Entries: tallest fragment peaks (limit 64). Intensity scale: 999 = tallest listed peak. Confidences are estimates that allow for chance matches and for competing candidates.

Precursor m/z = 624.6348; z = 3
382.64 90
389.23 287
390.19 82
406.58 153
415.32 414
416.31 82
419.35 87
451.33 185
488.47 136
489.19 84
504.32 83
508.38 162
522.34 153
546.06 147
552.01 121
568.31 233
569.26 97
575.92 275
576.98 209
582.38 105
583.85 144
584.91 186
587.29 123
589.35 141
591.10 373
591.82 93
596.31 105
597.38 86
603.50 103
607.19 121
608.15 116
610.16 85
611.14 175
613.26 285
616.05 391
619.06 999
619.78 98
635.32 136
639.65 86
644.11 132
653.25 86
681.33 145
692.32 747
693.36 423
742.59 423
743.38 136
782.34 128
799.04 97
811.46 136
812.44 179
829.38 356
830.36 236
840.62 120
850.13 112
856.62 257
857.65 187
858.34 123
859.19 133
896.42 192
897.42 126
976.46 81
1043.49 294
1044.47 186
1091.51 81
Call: [TMTpro]-NC[Methylthio]LTNFHGMDLTR
How sure: very high, 99%
Mods: a TMTpro tag on the N-terminus and methylthio (MMTS) blocking on C2 | Calculated mass: 1870.8813 Da | Intensity explained: 45% | Backbone bonds with an ion: 10 of 12 | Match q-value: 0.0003 | Precursor neutral mass: 1870.883 Da
Peak assignments:
  389.23 y3
  390.19 y3 iso1
  415.32 y7++
  489.19 y8++
  504.32 y4
  522.34 b6++
  568.31 b2
  569.26 b2 iso1
  591.10 b7++
  596.31 y10++
  635.32 y5
  681.33 b3
  692.32 y6
  693.36 y6 iso1
  742.59 b10++
  782.34 b4
  799.04 b11++
  829.38 y7
  830.36 y7 iso1
  896.42 b5
  897.42 b5 iso1
  976.46 y8
  1043.49 b6
  1044.47 b6 iso1

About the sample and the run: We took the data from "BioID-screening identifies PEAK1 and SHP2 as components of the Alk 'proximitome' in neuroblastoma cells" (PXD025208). The sample under study is from Homo sapiens. Experimental condition: strain: neuroblastoma cell line expressing inducible ALK-BirA*; material: cells; extract: streptavidin pull-down of biotinylated proteins. The sample was digested using trypsin. The measurements used Orbitrap Fusion Lumos as the mass spectrometer and CID for fragmentation. Low-resolution MS/MS; allow 0.5 m/z on fragment masses.